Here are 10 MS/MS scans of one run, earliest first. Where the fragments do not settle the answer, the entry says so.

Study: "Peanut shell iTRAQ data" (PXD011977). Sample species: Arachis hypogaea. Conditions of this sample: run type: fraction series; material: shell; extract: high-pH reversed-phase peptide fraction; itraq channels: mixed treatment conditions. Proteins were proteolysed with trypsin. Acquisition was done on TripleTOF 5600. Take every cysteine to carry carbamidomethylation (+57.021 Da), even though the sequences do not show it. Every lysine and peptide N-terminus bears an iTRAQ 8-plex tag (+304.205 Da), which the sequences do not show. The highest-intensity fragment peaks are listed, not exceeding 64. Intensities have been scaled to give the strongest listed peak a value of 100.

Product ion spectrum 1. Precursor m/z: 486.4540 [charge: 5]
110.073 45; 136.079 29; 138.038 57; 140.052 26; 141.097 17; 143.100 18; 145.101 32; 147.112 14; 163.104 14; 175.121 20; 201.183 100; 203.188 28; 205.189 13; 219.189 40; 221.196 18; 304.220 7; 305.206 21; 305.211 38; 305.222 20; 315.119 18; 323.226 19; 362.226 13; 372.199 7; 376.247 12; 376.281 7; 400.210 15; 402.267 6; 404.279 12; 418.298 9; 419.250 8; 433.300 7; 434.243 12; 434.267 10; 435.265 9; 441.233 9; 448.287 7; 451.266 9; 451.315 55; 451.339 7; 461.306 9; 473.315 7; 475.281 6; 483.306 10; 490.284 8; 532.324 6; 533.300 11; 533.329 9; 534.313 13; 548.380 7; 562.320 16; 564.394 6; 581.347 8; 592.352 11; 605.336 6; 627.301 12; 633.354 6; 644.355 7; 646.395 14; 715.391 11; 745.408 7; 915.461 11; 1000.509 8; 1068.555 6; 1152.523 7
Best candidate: unassigned

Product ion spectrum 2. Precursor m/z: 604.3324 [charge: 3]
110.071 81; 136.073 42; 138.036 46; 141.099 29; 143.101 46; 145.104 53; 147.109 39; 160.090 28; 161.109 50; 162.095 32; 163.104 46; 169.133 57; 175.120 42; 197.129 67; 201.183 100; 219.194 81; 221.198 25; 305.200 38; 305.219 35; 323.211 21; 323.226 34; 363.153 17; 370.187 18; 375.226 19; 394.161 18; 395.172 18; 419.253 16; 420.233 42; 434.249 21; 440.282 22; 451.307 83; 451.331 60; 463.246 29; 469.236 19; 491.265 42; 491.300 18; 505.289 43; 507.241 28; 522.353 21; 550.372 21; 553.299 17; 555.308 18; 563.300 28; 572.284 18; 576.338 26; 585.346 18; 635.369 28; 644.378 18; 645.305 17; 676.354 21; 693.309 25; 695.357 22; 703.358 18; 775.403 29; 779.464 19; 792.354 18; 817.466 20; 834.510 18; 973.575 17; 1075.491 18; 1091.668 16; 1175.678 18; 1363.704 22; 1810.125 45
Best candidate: no reliable match

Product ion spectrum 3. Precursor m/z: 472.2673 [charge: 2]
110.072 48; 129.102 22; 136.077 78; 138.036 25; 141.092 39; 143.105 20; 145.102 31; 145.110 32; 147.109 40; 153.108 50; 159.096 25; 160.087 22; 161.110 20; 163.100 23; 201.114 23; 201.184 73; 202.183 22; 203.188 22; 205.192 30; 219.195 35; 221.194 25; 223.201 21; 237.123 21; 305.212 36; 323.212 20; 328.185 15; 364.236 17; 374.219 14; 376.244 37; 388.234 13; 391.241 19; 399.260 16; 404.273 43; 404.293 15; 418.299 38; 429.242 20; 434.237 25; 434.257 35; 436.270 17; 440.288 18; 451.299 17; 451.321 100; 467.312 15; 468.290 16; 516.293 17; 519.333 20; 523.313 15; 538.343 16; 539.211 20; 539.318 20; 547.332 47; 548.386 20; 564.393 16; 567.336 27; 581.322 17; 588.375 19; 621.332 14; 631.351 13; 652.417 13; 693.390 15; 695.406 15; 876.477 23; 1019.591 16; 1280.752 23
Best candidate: none found

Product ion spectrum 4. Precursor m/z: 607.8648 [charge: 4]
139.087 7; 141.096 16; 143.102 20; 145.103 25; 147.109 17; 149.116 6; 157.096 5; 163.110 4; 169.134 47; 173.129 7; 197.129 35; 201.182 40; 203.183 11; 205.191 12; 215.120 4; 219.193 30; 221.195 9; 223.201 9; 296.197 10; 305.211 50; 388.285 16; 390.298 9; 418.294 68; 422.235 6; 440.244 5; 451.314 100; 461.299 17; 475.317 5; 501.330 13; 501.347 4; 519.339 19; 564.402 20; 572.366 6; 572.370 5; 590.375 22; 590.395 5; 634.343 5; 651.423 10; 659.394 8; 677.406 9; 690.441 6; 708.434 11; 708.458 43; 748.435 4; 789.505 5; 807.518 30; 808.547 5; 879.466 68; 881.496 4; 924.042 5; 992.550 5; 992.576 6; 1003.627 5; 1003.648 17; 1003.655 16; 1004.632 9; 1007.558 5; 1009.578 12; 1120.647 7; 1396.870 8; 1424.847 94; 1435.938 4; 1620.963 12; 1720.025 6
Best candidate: no confident match

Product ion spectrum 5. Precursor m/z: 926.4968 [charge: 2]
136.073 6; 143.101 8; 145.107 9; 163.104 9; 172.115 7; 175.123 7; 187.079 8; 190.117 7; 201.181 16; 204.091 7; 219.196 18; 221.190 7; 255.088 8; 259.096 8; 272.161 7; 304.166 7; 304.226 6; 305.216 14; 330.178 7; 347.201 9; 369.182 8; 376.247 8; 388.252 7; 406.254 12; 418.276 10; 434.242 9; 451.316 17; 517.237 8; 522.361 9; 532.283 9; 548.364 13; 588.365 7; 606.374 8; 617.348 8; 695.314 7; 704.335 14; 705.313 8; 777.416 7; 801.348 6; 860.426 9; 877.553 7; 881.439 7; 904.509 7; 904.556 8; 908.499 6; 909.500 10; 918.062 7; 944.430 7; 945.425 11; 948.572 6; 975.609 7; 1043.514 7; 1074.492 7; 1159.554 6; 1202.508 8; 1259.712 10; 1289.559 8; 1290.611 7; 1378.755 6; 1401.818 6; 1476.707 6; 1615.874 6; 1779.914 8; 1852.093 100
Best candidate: no confident match

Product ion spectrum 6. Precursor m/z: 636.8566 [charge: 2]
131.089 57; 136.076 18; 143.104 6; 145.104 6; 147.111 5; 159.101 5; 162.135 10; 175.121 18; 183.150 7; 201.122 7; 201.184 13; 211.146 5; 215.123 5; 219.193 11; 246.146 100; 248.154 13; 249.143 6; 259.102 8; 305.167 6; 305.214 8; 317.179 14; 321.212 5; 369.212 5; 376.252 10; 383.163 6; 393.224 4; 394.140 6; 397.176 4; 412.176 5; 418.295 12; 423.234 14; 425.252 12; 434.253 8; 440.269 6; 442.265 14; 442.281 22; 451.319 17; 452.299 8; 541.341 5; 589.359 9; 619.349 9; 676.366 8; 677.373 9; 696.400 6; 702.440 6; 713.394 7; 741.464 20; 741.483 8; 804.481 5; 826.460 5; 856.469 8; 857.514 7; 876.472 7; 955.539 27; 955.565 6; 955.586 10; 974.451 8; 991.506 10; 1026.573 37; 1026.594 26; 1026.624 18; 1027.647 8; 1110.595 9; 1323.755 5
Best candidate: unidentified

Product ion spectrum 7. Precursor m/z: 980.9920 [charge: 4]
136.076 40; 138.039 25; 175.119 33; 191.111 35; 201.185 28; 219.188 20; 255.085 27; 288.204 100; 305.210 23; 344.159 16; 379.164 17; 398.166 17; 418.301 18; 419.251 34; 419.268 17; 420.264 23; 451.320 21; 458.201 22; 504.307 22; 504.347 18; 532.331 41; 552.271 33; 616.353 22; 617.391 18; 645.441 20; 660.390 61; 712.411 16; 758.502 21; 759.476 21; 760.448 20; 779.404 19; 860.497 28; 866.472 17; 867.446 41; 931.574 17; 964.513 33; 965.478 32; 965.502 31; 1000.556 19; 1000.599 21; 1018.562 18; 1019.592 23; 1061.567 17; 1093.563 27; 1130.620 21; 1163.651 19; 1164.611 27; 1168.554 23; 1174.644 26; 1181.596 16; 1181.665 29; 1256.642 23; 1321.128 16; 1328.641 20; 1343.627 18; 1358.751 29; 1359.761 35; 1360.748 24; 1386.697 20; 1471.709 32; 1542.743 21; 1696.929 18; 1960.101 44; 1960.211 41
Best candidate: not identified

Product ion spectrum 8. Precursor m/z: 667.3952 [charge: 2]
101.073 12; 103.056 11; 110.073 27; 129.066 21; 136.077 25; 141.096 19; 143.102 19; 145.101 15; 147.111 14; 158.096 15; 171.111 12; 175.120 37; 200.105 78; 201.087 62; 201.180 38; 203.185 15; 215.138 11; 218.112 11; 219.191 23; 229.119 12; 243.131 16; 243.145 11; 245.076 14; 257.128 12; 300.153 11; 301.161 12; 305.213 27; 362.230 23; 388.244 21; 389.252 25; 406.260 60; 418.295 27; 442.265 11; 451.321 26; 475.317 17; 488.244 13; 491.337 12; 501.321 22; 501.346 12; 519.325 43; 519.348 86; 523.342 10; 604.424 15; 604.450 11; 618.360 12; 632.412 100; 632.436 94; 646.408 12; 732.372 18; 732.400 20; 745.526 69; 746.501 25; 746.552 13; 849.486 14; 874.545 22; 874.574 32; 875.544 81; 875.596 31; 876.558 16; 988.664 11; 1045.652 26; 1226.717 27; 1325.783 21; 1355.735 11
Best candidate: unidentified

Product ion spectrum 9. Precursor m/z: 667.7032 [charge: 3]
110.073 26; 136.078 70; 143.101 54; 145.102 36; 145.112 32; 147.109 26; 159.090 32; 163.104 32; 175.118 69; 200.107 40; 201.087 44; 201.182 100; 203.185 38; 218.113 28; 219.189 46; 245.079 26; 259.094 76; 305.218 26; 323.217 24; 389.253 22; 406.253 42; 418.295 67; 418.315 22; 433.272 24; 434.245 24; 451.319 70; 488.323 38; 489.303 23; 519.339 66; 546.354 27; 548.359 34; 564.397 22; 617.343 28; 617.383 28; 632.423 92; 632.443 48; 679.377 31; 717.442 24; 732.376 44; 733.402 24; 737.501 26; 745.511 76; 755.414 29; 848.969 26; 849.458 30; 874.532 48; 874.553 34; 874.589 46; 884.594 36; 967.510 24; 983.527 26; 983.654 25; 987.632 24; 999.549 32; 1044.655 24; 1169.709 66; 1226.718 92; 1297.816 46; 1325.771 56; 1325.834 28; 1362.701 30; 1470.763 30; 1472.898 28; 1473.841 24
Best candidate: IIDAVADRLEIPSER (0.45); alternatively LTAGLNSEGTNSTK (0.05); alternatively something else (0.50)
More than one sequence is compatible with the scan.
Matched peaks (best match): y1 (175.12) | b1 (418.30) | b4 (717.44) | y8 (999.55) | y13 (1470.76)

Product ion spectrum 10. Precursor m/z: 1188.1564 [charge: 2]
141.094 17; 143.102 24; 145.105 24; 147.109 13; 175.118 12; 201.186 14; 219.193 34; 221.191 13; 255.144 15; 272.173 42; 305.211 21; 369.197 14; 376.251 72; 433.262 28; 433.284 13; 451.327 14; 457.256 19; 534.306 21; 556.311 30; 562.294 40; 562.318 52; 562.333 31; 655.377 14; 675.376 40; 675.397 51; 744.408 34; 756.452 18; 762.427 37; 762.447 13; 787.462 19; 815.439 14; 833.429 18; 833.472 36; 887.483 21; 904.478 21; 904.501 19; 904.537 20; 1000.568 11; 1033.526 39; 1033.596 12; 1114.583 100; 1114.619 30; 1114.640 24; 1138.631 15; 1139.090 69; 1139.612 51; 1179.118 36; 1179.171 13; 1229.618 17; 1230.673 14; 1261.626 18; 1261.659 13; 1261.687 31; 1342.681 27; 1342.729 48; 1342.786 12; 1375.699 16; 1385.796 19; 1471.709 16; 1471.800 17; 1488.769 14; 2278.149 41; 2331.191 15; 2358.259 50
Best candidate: GLESPNVIDMLLDTTSIPR (0.50); alternatively something else (0.50)
Matched peaks: y1 (175.12) | y2-17 (255.14) | y2 (272.17) | intact tag (305.21) | y5-17 (556.31) | b8 (1114.64) | precursor-18^2 (1179.12) | y11 (1261.66) | b10-18 (1342.68)